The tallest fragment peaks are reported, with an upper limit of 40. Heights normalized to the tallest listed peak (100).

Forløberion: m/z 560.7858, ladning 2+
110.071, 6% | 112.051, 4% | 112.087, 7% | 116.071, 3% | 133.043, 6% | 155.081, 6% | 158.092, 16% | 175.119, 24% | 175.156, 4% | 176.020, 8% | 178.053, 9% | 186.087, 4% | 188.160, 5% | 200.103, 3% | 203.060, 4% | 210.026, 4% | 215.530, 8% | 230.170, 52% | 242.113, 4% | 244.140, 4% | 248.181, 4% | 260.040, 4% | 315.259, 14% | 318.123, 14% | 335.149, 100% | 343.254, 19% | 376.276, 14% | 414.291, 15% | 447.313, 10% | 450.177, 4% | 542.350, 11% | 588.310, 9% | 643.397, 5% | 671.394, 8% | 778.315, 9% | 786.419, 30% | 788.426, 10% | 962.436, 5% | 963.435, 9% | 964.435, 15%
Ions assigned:
mz,ion
112.087,immonium R-17
133.043,immonium C(cam)
158.092,y1-17
175.119,y1
200.103,int. AQ
230.170,whole tag
315.259,a1
318.123,y2-17
335.149,y2
343.254,b1
414.291,b2
450.177,y3
542.350,b3
643.397,a4
671.394,b4
778.315,y6
786.419,b5
Candidate: (tmt)-IAQEDC(cam)R
Conf.: confident
Alternatives: none
Calculated monoisotopic mass: 1119.5545 Da; Mass error: +2.2 ppm; Measured neutral mass: 1119.557 Da; Residues whose order the peaks leave open: none

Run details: The proteins were cleaved with trypsin.